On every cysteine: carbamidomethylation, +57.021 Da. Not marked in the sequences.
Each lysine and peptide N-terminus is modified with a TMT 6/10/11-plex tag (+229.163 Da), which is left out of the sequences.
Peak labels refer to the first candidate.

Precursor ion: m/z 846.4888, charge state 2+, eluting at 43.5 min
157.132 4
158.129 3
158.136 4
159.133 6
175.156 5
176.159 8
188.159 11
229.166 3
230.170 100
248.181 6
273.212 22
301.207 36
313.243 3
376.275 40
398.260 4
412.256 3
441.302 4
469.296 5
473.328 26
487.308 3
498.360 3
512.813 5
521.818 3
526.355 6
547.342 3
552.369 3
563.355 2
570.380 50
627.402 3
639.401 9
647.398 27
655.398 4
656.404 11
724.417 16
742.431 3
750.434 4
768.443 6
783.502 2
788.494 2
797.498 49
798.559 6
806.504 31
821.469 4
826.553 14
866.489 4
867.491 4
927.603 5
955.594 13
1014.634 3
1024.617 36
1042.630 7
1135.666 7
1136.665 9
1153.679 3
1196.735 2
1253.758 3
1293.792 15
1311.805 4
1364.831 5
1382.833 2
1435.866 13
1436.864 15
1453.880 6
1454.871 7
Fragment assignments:
376.275  y1
473.328  y2
570.380  y3
301.207  b1
398.260  b2
469.296  b3
826.553  b4
955.594  b5
552.369  y3-H2O
639.401  y4-H3PO4
768.443  y5-H3PO4
563.355  y6-H3PO4^2+
1196.735  y7-H3PO4
1293.792  y8-H3PO4
647.398  y8-H3PO4^2+
1024.617  b6-H3PO4
512.813  b6-H3PO4^2+
273.212  a1
441.302  a3
798.559  a4
927.603  a5
797.498  precursor-H3PO4^2+
487.308  internal-KE
526.355  internal-PAK
655.398  internal-PAKE
230.170  whole tag
ID: APAKES(ph)PPK, almost certain
Mods: phosphorylation on S6; Chemical formula: C65[13C]12H130N14[15N]3O22P; Precursor mass error: +0.2 ppm; Bonds covered: 8 of 8; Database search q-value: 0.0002; Protein: Beta/gamma crystallin domain-containing protein 1 (CRYBG1, Q9Y4K1); Position in protein: 535-543; Protein's organism: Homo sapiens

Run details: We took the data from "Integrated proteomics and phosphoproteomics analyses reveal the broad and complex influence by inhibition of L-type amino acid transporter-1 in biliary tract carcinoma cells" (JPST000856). Material from Homo sapiens was analysed. Conditions of this sample: strain: KKU-213; material: biliary tract cancer cells; extract: IMAC phosphopeptide enrichment. The sample was digested using trypsin. The measurements were made on Q Exactive.